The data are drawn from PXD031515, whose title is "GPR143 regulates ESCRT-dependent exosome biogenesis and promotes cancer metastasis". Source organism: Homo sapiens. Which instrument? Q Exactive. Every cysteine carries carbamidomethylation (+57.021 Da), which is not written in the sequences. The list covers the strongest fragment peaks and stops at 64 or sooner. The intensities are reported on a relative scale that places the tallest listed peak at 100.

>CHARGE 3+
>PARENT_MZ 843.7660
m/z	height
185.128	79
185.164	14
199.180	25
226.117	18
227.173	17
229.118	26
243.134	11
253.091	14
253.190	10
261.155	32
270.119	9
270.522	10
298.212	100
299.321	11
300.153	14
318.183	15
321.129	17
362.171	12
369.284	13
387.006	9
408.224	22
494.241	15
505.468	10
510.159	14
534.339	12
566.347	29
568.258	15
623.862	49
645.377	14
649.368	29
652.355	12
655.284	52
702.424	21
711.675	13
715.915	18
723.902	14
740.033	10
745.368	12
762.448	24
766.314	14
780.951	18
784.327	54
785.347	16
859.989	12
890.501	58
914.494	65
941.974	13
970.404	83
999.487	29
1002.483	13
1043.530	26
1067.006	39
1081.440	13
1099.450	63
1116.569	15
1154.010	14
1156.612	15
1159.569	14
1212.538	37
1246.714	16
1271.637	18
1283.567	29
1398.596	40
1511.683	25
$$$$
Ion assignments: b2 (185.128), internal-LL-CO (199.180), internal-LL (227.173), internal-DL (229.118), internal-LE (243.134), internal-HD (253.091), y2 (261.155), b3 (298.212), internal-LDA (300.153), y3 (408.224), internal-HDLQ (494.241), b5 (534.339), b10(2+) (566.347), y4 (568.258), b11(2+) (623.862), b6 (649.368), y5 (655.284), b13(2+) (715.915), b7 (762.448), y6-H2O (766.314), y6 (784.327), b8 (890.501), y7 (970.404), y17(2+) (1067.006), y8-H2O (1081.440), y8 (1099.450), y9 (1212.538), b11 (1246.714), y10 (1283.567), y11 (1398.596), y12 (1511.683)
First choice: ALLVHDLQKLDALEWESCFNK
Assignment confidence: confident
Mods: only the fixed ones; Precursor mass error: +1.1 ppm; Bonds covered: 18 of 20